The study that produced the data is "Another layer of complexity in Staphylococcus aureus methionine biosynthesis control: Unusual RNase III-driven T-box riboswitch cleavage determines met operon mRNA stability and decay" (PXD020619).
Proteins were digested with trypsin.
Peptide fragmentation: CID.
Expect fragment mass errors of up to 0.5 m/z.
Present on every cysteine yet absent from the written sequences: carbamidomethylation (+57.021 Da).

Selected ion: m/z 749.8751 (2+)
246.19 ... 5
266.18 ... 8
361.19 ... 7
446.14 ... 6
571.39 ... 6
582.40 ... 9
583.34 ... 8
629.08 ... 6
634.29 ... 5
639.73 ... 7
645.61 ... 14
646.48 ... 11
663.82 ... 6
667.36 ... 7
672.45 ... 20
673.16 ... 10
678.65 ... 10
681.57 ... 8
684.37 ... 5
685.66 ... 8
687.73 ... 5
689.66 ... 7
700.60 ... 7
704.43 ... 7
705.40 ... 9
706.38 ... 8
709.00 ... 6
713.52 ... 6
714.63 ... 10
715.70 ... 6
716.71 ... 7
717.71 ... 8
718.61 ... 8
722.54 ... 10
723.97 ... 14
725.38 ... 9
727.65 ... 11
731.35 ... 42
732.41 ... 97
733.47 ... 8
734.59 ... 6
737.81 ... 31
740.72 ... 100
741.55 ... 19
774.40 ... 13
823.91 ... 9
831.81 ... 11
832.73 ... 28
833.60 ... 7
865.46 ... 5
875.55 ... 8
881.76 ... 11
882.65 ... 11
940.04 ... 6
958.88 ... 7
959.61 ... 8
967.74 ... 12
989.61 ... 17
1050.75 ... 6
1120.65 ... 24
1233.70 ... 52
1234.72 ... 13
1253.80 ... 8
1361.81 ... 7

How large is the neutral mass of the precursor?
In daltons, 1497.736, from (m/z − 1.00728) × 2.

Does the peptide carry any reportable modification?
No, none.

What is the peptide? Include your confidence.
HQLMNTQSIAEAR (0.99)

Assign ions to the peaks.
precursor-H2O++ (740.72); y11 (1233.70); y10 (1120.65); y12-H2O++ (672.45); y9 (989.61); y7 (774.40); y11 M+1 (1234.72); y6 (646.48); b6 (725.38); y12++ (681.57); b2 (266.18); y8 (875.55); b11 (1253.80); y12 (1361.81); b3-H2O (361.19); y2 (246.19)

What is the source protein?
Probable tRNA-dihydrouridine synthase (dus, P67716), residues 298 to 310.

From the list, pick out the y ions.
y2, y6, y7, y8, y9, y10, y11 and y12.

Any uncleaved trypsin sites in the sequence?
Missed cleavages: none.

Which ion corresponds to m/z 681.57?
At m/z 681.57: y12++, corresponding to the last 12 residues (QLMNTQSIAEAR), charge 2+.